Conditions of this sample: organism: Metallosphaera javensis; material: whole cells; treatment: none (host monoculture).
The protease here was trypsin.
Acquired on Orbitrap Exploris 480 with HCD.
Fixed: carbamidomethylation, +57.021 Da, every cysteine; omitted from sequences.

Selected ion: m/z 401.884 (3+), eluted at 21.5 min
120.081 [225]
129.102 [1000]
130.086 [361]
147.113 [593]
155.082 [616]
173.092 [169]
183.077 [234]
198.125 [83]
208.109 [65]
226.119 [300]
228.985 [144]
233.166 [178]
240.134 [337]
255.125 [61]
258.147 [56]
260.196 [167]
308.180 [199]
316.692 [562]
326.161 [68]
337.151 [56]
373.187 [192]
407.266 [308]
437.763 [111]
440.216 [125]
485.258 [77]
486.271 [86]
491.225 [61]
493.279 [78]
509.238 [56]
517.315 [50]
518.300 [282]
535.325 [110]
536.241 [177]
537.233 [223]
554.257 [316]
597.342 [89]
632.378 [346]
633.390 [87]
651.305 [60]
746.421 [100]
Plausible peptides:
- EAEKNPQFIK - possible
- EAEKNPQFLK - possible
Mass alone cannot separate the I and L versions.
Measured neutral mass: 1202.630 Da
What each peak is under the best match: 129.102 is y_1-18 | 147.113 is y_1 | 316.692 is y_5(2+) | 130.086 is y_1-17 | 632.378 is y_5 | 240.134 is EK-18 internal | 554.257 is b_5-18 | 407.266 is y_3 | 226.119 is PQ internal | 518.300 is y_4-17 | 183.077 is b_2-18 | 120.081 is immonium F | 308.180 is y_5-17(2+) | 373.187 is PQF internal | 173.092 is a_2 | 260.196 is y_2 | 440.216 is b_4-18 | 437.763 is y_7(2+) | 535.325 is y_4 | 746.421 is y_6 | 486.271 is PQFI internal | 198.125 is PQ-28 internal | 493.279 is y_8-18(2+) | 326.161 is b_6-18(2+) | 651.305 is b_6-18 | 258.147 is EK internal | 517.315 is y_4-18